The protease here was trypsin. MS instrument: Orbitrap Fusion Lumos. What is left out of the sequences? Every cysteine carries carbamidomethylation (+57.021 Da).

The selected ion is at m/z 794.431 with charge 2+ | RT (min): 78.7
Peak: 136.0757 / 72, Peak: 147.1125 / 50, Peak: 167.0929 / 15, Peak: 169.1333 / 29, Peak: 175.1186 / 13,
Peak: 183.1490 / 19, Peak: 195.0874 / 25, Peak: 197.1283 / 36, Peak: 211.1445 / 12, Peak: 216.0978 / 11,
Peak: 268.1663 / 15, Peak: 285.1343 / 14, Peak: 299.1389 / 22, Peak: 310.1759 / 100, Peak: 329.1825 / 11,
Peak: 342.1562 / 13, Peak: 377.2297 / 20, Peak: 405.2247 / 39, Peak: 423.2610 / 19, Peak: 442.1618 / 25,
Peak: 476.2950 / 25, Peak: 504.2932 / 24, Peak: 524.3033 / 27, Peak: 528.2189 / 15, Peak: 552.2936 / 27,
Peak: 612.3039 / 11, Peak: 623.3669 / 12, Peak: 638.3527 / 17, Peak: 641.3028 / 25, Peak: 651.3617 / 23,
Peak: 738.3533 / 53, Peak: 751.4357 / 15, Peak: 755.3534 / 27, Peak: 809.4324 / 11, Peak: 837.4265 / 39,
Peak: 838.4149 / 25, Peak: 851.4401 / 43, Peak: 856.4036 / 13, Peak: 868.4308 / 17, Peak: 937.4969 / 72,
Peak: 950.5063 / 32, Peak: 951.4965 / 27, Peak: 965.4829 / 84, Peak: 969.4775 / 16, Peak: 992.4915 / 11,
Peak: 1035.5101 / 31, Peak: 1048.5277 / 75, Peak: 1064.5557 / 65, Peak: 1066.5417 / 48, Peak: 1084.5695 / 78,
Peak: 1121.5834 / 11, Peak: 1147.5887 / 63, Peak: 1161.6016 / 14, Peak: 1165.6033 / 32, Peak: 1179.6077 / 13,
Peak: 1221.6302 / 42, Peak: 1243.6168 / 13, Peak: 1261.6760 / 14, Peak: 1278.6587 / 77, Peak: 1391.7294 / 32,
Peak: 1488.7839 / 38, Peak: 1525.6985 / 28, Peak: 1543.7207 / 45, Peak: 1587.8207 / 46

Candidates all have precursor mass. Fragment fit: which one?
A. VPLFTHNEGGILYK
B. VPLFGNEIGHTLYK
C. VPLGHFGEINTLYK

It is C, VPLGHFGEINTLYK.

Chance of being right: 0.99
Annotation: 136.0757 imm Y; 147.1125 y(1)+; 167.0929 internal GH-CO; 169.1333 a(2)+; 183.1490 internal PL-CO; 195.0874 internal GH; 197.1283 b(2)+; 211.1445 internal PL; 216.0978 internal NT; 268.1663 internal PLG; 285.1343 internal HF; 310.1759 y(2)+; 329.1825 internal INT; 342.1562 internal GHF; 405.2247 internal PLGH; 423.2610 y(3)+; 476.2950 a(5)+; 504.2932 b(5)+; 524.3033 y(4)+; 552.2936 internal PLGHF; 623.3669 a(6)+; 638.3527 y(5)+; 651.3617 b(6)+; 751.4357 y(6)+; 809.4324 a(8)+; 837.4265 b(8)+; 937.4969 y(8)+; 950.5063 b(9)+; 1064.5557 b(10)+; 1066.5417 y(9)-H2O+; 1084.5695 y(9)+; 1147.5887 b(11)-H2O+; 1165.6033 b(11)+; 1221.6302 y(10)+; 1261.6760 b(12)-NH3+; 1391.7294 y(12)+; 1488.7839 y(13)+